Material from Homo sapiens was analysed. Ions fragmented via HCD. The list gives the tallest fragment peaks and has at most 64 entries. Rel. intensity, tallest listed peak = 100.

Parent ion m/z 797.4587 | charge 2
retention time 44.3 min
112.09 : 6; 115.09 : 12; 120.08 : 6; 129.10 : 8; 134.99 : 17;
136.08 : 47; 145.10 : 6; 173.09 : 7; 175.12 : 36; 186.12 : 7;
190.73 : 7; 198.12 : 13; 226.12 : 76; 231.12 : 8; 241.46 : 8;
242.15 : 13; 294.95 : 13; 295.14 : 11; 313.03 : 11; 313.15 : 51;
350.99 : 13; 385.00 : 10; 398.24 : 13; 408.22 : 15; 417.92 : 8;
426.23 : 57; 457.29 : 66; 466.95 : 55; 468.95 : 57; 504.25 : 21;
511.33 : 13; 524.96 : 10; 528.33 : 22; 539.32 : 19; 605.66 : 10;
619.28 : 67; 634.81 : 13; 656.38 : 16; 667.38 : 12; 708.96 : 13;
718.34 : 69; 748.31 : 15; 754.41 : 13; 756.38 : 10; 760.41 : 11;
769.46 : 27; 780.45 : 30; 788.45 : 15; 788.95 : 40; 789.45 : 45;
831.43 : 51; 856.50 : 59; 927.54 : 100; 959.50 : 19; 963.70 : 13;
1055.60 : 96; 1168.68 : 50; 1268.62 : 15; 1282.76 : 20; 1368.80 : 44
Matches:
- PQSLLQASLQAPGKR, probability 99%
Modifications: none
Theoretical neutral mass: 1592.8998 Da
Backbone bonds with an ion: 11 of 14
Taxon: Homo sapiens
Residues the ladder does not order: P1-Q2, P12-K14
Peak identities: 112.09: imm(R-NH3) | 175.12: y(1) | 186.12: int. GK | 198.12: a(2) | 226.12: b(2) | 242.15: int. LQ | 295.14: b(3)-H2O | 313.15: b(3) | 398.24: a(4) | 408.22: b(4)-H2O | 426.23: b(4) | 457.29: y(4) | 511.33: a(5) | 528.33: y(5) | 539.32: b(5) | 656.38: y(6) | 667.38: b(6) | 769.46: y(7) | 788.45: p-H2O^2 | 788.95: p-NH3^2 | 789.45: p-NH3^2 13C | 856.50: y(8) | 927.54: y(9) | 1055.60: y(10) | 1168.68: y(11) | 1368.80: y(13)